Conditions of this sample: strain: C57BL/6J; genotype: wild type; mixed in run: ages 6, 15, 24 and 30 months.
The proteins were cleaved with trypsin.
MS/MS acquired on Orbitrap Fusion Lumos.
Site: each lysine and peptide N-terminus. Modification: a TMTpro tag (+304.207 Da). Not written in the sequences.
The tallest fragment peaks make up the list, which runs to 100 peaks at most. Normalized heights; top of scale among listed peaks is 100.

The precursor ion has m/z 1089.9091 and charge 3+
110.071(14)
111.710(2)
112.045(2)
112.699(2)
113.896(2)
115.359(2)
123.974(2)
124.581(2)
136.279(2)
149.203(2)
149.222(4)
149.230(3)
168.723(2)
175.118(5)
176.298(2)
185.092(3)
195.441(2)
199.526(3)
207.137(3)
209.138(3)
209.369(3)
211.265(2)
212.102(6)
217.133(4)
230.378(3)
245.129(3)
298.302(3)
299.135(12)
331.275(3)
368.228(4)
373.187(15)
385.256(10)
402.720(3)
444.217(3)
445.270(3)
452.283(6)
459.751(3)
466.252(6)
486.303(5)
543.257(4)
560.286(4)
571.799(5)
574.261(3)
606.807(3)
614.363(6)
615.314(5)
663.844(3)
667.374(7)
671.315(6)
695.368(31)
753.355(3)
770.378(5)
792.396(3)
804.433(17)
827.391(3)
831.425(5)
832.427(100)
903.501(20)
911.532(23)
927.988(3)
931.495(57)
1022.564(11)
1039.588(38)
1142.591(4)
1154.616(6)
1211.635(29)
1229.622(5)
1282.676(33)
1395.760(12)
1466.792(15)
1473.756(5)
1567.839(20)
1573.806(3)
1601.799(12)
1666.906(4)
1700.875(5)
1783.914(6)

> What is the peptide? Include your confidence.
FGGEHVPNSPFQVTALAGDQPTVQTPLR - 99%

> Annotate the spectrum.
832.427 [b5]; 931.495 [b6]; 1039.588 [y9]; 1282.676 [y12]; 695.368 [b4]; 1211.635 [y11]; 911.532 [y8]; 1567.839 [y15]; 903.501 [a6]; 804.433 [a5]; 373.187 [int PFQ]; 1466.792 [y14]; 110.071 [immonium H]; 1601.799 [b12]; 1395.760 [y13]; 299.135 [int PNS]; 1022.564 [y9-NH3]; 385.256 [y3]; 667.374 [a4]; 212.102 [int PN]; 466.252 [b6++]; 1783.914 [b14-H2O]; 1154.616 [y10]; 671.315 [int PNSPFQ]; 614.363 [y5]; 452.283 [b1]; 175.118 [y1]; 486.303 [y4]; 571.799 [b8++]; 1473.756 [b11]; 1700.875 [b13]; 1229.622 [b9]; 615.314 [b9++]; 1666.906 [y16]; 1142.591 [b8]; 368.228 [y3-NH3]; 217.133 [int PF-CO]; 543.257 [int PNSPF]; 1573.806 [a12]; 606.807 [b9-NH3++]; 185.092 [int SP]; 792.396 [b12-H2O++]; 663.844 [b10++]; 245.129 [int PF]

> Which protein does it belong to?
Filamin-A (Flna, Q8BTM8), residues 1726 to 1753.

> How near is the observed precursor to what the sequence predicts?
The deviation from the calculated m/z of 1089.9076 is +1.4 ppm.